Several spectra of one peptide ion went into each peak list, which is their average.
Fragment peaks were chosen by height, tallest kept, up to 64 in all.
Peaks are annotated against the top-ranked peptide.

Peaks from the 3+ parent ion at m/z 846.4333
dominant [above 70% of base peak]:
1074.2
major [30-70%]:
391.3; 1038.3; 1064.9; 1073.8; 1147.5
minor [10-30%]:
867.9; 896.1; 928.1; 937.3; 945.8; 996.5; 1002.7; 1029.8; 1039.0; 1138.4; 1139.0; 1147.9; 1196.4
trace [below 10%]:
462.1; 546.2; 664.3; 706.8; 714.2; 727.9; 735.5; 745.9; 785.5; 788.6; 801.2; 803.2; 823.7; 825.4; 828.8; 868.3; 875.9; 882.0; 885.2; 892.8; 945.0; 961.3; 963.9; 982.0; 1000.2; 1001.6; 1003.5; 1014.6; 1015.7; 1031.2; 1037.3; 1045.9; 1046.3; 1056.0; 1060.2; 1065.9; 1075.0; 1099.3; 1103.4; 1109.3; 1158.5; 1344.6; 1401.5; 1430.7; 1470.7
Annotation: 391.3 [y3 +FPK], 462.1 [y4 +A], 664.3 [y6 +MA], 735.5 [y7 +A], 1158.5 [y10 +YM(ox)L], 867.9 [y16²⁺], 945.8 [y18²⁺ +VG], 996.5 [y19²⁺ +T], 546.2 [b5], 803.2 [b8 +TVG], 961.3 [b10 +GT], 1038.3 [b20²⁺], 1074.2 [b21²⁺ +A], 1147.5 [b22²⁺ +F], 1196.4 [b23²⁺ +P], 1029.8 [b20-H2O²⁺], 1064.9 [b21-H2O²⁺], 1138.4 [b22-H2O²⁺], 937.3 [b18²⁺ or y18-H2O²⁺]
Assignment: ATM(ox)LLTVGGTAYAIYM(ox)LAMAAFPK (90%)
Molecular formula: C116H185N25O32S3 | Monoisotopic mass: 2536.2780 Da | Protein: Cytochrome c oxidase subunit 7A2, mitochondrial (Cox7a2, P35171) | Species: Rattus norvegicus

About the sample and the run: The sample under study is from Rattus norvegicus. The spectra were recorded with CID fragmentation. MS2 resolution: low (0.5 m/z tolerance).